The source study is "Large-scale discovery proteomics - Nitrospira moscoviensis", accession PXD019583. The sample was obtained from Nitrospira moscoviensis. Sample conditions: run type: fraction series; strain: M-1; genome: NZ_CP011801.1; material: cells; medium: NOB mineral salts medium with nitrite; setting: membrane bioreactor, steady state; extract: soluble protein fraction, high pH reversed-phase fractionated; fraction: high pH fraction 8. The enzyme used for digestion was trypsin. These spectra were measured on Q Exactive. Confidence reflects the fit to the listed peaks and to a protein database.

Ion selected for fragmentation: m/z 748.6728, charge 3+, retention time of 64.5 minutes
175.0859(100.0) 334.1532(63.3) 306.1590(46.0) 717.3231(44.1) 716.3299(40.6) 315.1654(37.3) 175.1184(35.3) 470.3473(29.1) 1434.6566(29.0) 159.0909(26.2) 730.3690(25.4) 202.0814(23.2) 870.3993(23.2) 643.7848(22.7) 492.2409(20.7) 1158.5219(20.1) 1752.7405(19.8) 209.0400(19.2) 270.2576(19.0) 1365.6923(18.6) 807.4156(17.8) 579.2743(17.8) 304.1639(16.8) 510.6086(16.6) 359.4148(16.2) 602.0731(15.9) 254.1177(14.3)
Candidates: {"FWNSLVFGASSNAM(ox)HSESTR": "90%"}
Calculated monoisotopic mass: 2243.0066 Da; Mass error: -4.5 ppm; Share of listed intensity explained: 42%; Backbone bonds with an ion: 5 of 19; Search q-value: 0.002; Observed mass: 2242.997 Da; Residues the ladder does not order: F1-W2, N3-M14, E17-T19
Annotation:
159.09	W immonium
175.12	y_1
304.16	int(VFG)
306.16	a_2
315.17	int(NSL)
334.15	b_2
492.24	y_4
579.27	y_5
716.33	y_6
870.40	y_8-CH4SO